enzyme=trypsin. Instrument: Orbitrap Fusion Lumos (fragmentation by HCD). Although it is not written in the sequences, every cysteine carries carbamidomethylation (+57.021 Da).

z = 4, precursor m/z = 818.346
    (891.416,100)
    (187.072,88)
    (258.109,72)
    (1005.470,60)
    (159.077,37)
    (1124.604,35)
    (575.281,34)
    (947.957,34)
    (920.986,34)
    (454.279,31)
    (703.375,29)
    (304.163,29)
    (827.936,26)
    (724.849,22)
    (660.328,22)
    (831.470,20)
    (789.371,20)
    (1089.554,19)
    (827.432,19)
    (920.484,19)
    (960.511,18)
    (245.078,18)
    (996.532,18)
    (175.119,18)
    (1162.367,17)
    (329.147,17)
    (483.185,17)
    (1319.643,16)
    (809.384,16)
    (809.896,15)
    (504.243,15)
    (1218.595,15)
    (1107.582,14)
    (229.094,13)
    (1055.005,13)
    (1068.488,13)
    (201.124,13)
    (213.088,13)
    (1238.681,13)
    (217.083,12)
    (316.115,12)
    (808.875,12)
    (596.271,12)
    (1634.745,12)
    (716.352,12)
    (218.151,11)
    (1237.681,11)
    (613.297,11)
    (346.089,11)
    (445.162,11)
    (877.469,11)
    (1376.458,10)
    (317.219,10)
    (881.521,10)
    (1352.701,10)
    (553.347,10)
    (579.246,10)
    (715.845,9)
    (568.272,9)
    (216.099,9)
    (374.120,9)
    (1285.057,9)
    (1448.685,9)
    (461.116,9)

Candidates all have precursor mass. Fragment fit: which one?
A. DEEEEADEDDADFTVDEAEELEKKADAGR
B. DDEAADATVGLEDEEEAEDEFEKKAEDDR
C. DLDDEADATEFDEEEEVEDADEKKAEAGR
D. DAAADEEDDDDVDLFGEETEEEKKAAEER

D, peptide DAAADEEDDDDVDLFGEETEEEKKAAEER. Per candidate, the matched b and y ions number 3 for A, 1 for B, 1 for C and 25 for D.

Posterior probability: 0.99
Peaks accounted for: 891.42 (y15++), 187.07 (b2), 258.11 (b3), 1005.47 (y17++), 159.08 (a2), 575.28 (y5), 947.96 (y16++), 703.38 (y6), 304.16 (y2), 724.85 (y12++), 660.33 (y11++), 831.47 (y7), 789.37 (y13++), 1089.55 (y9), 960.51 (y8), 245.08 (internal-DE), 175.12 (y1), 1162.37 (b11), 329.15 (b4), 1319.64 (y11), 809.38 (y14-H2O++ iso1), 504.24 (y4), 1218.60 (y10), 1055.01 (y18++), 217.08 (internal-DE-CO), 316.12 (internal-ADE), 808.88 (y14-H2O++), 1634.75 (y14), 716.35 (y12-H2O++ iso1), 346.09 (internal-DDD), 1376.46 (b13), 715.85 (y12-H2O++), 374.12 (internal-DEE), 1285.06 (y22++), 1448.69 (y12), 461.12 (internal-DDDD)
Looks chimeric with: GDVNNISVGSGTNIQDNTLVHVAK, charge 3, m/z 818.09; its peaks: 218.15 (y2), 317.22 (y3), 454.28 (y4), 553.35 (y5), 613.30 (b6), 881.52 (y8), 1124.60 (y10)